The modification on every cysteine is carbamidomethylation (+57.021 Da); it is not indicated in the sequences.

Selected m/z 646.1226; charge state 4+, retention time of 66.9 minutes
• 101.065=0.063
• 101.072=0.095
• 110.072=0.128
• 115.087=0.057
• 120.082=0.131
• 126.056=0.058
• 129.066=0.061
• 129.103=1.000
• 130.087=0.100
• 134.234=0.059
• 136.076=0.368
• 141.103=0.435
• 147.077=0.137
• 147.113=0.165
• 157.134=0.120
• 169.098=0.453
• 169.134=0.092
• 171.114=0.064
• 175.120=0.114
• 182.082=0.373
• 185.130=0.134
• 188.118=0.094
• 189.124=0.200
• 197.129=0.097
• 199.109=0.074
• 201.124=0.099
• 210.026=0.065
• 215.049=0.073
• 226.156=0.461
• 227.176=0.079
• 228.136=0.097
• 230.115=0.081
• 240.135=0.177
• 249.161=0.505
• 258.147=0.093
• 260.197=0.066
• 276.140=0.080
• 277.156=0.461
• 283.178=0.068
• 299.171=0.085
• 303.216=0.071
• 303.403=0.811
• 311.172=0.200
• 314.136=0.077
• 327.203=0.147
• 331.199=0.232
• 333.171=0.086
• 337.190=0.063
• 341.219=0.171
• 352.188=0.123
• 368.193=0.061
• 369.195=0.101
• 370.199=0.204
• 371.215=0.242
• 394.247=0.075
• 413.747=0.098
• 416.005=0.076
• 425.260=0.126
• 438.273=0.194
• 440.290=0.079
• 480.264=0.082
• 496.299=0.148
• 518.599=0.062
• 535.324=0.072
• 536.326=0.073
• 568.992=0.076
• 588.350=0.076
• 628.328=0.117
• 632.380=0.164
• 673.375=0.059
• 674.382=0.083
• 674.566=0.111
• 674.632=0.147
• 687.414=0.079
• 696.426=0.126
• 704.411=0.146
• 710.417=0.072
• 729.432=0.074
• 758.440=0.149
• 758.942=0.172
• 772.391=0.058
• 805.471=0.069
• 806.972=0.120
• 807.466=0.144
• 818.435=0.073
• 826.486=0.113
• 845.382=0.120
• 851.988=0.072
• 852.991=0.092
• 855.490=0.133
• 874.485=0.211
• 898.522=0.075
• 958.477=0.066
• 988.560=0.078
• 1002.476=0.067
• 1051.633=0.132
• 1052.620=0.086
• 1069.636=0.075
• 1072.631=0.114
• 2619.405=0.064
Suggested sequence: PAPAAAPKPAPPPPAAGAPKPPPPPPPK [98%]
Modified residues: none
Elemental formula: C124H193N31O29
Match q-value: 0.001
From protein: Dihydrolipoyllysine-residue succinyltransferase component of 2-oxoglutarate dehydrogenase complex, mitochondrial (Dlst, Q9VGQ1)
Location: 174-201
Peptide ends: one end was not made by the enzyme
Order not fixed by the main ion series: P1-A2, P3-A4, A5-K8, P9-A10, P13-A18, P19-K20
Assignments: y1-H2O = 129.10 | y1-NH3 = 130.09 | a2 = 141.10 | y1 = 147.11 | b2 = 169.10 | y3++ = 171.11 | y2-H2O = 226.16 | b4 = 337.19 | y3 = 341.22 | y8++ = 413.75 | y4 = 438.27 | y5 = 535.32 | y6 = 632.38 | b8 = 704.41 | y7 = 729.43 | y16++ = 758.44 | y16++ 13C = 758.94 | y17++ = 806.97 | y8 = 826.49 | y18++ = 855.49 | y10 = 1051.63

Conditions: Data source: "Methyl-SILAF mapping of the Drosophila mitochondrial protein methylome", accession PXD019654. Species: Drosophila melanogaster. Proteins were cut into peptides with trypsin. Dissociation method: HCD.